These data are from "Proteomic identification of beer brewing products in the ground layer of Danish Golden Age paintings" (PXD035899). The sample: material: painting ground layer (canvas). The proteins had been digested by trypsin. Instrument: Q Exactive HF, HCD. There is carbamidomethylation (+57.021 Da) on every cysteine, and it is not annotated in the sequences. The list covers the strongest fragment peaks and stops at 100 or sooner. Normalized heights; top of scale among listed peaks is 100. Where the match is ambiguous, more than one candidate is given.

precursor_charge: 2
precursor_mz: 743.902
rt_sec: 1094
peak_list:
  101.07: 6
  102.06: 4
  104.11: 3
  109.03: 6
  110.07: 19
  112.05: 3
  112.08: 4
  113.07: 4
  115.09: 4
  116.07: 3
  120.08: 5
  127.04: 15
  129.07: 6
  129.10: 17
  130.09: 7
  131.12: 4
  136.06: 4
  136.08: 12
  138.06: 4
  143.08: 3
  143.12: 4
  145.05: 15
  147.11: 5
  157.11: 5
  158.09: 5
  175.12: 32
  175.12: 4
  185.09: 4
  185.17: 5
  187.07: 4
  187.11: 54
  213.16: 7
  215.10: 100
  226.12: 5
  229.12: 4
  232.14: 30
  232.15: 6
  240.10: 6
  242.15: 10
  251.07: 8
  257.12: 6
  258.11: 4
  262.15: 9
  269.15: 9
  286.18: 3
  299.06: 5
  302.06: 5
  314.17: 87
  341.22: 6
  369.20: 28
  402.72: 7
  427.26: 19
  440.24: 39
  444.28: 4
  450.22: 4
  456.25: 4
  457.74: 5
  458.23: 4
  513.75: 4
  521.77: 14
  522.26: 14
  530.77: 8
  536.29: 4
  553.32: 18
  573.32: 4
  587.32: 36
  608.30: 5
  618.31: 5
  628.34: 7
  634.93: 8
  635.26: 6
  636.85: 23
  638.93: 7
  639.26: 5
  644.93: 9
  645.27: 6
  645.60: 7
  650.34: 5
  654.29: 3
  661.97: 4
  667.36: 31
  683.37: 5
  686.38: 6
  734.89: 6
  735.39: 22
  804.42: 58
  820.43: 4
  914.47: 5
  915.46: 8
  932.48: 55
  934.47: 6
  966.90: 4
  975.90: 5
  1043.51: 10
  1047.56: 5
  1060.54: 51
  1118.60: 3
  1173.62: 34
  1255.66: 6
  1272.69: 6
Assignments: y(1) at 175.12, y(2) at 232.14, y(3) at 369.20, y(4) at 440.24, y(5) at 553.32, y(6) at 667.36, y(7) at 804.42, y(7)++ at 402.72, y(8) at 932.48, y(9) at 1060.54, y(9)++ at 530.77, y(10) at 1173.62, y(10)++ at 587.32, y(11) at 1272.69, y(11)++ at 636.85, y(12)++ at 686.38, b(2) at 215.10, b(3) at 314.17, b(4) at 427.26, b(6) at 683.37, b(7) at 820.43, b(8) at 934.47, b(9) at 1047.56, b(10) at 1118.60, b(11) at 1255.66, b(11)++ at 628.34, y(1)-H2O at 157.11, y(1)-NH3 at 158.09, y(5)-NH3 at 536.29, y(6)-NH3 at 650.34, y(8)-NH3 at 915.46, y(8)-NH3++ at 458.23, y(9)-NH3 at 1043.51, y(9)-NH3++ at 522.26, a(2) at 187.11, a(3) at 286.18, precursor-H2O++ at 734.89, precursor-NH3++ at 735.39, internal VL-CO at 185.17, internal VL at 213.16, internal LQ at 242.15, internal QQ at 257.12, internal VLQ at 341.22, Q immonium at 101.07, H immonium at 110.07
Putative peptide: DVVLQQHNIAHGR
Confidence: 0.50
Alternatives: DVVLQQHNLAHGR, probability 0.50